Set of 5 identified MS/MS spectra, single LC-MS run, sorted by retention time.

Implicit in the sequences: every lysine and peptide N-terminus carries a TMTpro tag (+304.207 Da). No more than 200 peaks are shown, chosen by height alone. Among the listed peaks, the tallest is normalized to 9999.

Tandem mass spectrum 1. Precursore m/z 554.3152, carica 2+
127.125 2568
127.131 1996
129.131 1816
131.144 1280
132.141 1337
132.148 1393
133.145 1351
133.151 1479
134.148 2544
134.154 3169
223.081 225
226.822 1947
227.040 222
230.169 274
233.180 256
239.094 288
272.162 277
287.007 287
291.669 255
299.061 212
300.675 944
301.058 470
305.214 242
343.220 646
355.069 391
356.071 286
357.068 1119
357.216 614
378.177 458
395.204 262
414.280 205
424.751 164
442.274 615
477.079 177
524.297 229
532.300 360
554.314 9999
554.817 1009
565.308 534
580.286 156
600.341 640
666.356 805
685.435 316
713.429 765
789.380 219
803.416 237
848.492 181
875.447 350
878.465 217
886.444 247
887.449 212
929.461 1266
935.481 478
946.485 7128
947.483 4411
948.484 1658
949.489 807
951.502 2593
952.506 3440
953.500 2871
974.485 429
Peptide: HTGLYGR, probability 95%
Fragment assignments: 127.13 reporter ion, 127.13 reporter ion, 129.13 reporter ion, 131.14 reporter ion, 132.14 reporter ion, 132.15 reporter ion, 133.15 reporter ion, 133.15 reporter ion, 134.15 reporter ion, 134.15 reporter ion, 305.21 tag ion, 357.22 b4^2, 378.18 y3-17, 395.20 y3, 414.28 a1, 442.27 b1, 554.31 p^2, 554.82 p^2+i, 565.31 y5, 600.34 b3, 666.36 y6, 685.44 a4, 713.43 b4

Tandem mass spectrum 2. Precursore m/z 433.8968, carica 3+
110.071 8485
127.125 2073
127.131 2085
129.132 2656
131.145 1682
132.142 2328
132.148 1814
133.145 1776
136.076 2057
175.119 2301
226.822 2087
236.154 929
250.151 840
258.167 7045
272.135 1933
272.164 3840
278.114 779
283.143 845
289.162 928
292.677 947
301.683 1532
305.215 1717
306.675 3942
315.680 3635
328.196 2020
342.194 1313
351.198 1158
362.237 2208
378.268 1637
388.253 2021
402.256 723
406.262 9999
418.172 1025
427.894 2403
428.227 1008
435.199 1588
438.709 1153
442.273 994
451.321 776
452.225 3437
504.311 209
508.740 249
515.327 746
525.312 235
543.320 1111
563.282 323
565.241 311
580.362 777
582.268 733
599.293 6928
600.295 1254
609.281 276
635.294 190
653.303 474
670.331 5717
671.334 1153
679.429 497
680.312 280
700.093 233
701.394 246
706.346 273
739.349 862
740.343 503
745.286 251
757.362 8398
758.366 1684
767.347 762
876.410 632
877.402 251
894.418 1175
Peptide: THSAFYNR, probability 99%
Fragment assignments: 110.07 Imm-H, 127.13 reporter ion, 127.13 reporter ion, 129.13 reporter ion, 131.15 reporter ion, 132.14 reporter ion, 132.15 reporter ion, 133.15 reporter ion, 136.08 Imm-Y, 175.12 y1, 272.14 y2-17, 272.16 b2^2, 278.11 int(YN), 289.16 y2, 305.22 tag ion, 306.68 b3-18^2, 315.68 b3^2, 342.19 b4-18^2, 351.20 b4^2, 378.27 a1, 406.26 b1, 427.89 p-18^3, 428.23 p-18^3+i, 438.71 y7-18^2, 452.23 y3, 515.33 a2, 525.31 b2-18, 543.32 b2, 563.28 b7^2, 582.27 y4-17, 599.29 y4, 600.30 y4+i, 653.30 y5-17, 670.33 y5, 671.33 y5+i, 701.39 b4, 739.35 y6-18, 740.34 y6-17, 757.36 y6, 758.37 y6+i, 876.41 y7-18, 877.40 y7-17, 894.42 y7

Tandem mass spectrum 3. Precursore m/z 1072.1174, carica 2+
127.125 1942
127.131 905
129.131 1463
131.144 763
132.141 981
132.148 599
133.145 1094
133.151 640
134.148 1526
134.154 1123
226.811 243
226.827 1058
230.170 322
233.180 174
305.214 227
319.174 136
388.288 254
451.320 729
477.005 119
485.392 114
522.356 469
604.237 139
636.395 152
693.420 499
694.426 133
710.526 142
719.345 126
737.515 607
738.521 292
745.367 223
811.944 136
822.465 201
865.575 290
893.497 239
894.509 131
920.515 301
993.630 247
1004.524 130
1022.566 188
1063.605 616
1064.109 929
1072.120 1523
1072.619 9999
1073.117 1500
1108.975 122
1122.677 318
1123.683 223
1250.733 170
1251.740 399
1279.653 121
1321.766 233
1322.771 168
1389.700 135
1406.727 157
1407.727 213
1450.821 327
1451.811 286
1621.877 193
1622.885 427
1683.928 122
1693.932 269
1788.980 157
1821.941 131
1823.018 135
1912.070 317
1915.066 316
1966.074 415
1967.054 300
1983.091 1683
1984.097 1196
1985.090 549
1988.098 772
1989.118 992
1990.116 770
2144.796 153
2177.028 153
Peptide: KQQEQAEGNAK, probability 99%
Fragment assignments: 127.13 reporter ion, 127.13 reporter ion, 129.13 reporter ion, 131.14 reporter ion, 132.14 reporter ion, 132.15 reporter ion, 133.15 reporter ion, 133.15 reporter ion, 134.15 reporter ion, 134.15 reporter ion, 305.21 tag ion, 451.32 y1, 522.36 y2, 636.40 y3, 693.42 y4, 694.43 y4+i, 737.52 b1, 738.52 b1+i, 822.47 y5, 865.58 b2, 893.50 y6, 993.63 b3, 1004.52 y7-17, 1063.61 p-17^2, 1064.11 p-17^2+i, 1072.12 p^2, 1122.68 b4, 1123.68 b4+i, 1250.73 b5, 1321.77 b6, 1322.77 b6+i, 1389.70 y10-17, 1406.73 y10, 1407.73 y10+i, 1450.82 b7, 1621.88 b9

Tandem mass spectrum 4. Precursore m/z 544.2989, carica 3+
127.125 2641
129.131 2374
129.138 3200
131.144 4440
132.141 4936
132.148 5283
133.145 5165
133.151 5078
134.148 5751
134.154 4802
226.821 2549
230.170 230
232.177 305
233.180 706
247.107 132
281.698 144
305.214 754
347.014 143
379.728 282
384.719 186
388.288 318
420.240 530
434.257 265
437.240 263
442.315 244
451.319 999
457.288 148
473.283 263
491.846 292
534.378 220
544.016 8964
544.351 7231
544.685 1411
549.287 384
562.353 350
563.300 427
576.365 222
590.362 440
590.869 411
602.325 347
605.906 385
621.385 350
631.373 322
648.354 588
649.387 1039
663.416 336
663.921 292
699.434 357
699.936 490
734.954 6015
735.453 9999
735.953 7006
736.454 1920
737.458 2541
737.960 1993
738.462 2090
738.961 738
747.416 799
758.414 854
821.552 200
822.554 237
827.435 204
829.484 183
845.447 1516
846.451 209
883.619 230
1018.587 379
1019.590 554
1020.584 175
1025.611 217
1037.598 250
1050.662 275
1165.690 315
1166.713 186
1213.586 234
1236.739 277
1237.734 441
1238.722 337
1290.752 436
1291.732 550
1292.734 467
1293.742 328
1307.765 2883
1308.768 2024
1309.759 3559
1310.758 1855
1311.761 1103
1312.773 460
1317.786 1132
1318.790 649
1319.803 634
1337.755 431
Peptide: LGSSHSGVENALR, probability 90%
Fragment assignments: 127.13 reporter ion, 129.13 reporter ion, 129.14 reporter ion, 131.14 reporter ion, 132.14 reporter ion, 132.15 reporter ion, 133.15 reporter ion, 133.15 reporter ion, 134.15 reporter ion, 134.15 reporter ion, 305.21 tag ion, 384.72 b5-18^2, 437.24 b6^2, 473.28 y4, 562.35 b3, 602.33 y5, 621.39 a4, 631.37 b4-18, 649.39 b4, 758.41 y7, 827.44 y8-18, 845.45 y8, 846.45 y8+i, 1213.59 y12

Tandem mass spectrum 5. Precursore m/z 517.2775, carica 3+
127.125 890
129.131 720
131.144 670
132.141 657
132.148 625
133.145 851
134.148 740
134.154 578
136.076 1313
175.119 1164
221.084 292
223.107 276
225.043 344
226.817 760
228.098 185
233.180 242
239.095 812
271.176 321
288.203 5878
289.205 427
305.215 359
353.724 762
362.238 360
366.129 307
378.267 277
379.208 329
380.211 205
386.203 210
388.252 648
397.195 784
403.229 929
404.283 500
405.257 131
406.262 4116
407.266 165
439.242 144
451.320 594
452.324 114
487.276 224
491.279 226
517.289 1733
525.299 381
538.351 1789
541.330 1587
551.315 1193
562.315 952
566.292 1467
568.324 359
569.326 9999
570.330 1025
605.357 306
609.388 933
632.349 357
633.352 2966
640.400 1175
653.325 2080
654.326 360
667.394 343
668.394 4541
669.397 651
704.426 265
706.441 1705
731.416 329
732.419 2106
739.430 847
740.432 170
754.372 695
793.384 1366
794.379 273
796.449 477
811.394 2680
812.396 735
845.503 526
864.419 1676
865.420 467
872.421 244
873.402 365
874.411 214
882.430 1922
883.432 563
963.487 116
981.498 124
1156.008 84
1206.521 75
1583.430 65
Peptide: TYVAGTSYDLR, probability 99%
Fragment assignments: 127.13 reporter ion, 129.13 reporter ion, 131.14 reporter ion, 132.14 reporter ion, 132.15 reporter ion, 133.15 reporter ion, 134.15 reporter ion, 134.15 reporter ion, 136.08 Imm-Y, 175.12 y1, 271.18 y2-17, 288.20 y2, 289.21 y2+i, 305.22 tag ion, 366.13 int(SYD), 378.27 a1, 386.20 y3-17, 397.20 y7-18^2, 403.23 y3, 406.26 b1, 407.27 b1+i, 541.33 a2, 551.32 b2-18, 566.29 y4, 569.33 b2, 570.33 b2+i, 640.40 a3, 653.33 y5, 654.33 y5+i, 668.39 b3, 669.40 b3+i, 739.43 b4, 740.43 b4+i, 754.37 y6, 793.38 y7-18, 796.45 b5, 811.39 y7, 812.40 y7+i, 864.42 y8-18, 865.42 y8-18+i, 882.43 y8, 883.43 y8+i, 963.49 y9-18, 981.50 y9
Likely also present: GEAAVLPASK/3 at m/z 517.65, with 451.32 y1, 491.28 b2, 538.35 y2, 562.32 b3, 609.39 y3, 633.35 b4, 706.44 y4, 732.42 b5, 845.50 b6

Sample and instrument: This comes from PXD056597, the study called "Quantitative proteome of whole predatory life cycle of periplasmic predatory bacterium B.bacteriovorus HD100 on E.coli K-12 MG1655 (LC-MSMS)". Origin (species): Bdellovibrio bacteriovorus HD100. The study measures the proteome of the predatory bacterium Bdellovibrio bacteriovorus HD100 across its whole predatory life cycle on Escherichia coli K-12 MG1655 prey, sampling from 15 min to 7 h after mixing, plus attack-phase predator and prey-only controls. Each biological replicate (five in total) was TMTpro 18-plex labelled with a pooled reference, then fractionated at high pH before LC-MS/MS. Conditions of this sample: strain: HD100 and K-12 MG1655; material: cell pellet; genotype: wild type; medium: Ca/HEPES buffer. The proteins had been digested by trypsin. Tandem mass spectra were obtained on Orbitrap Fusion Lumos.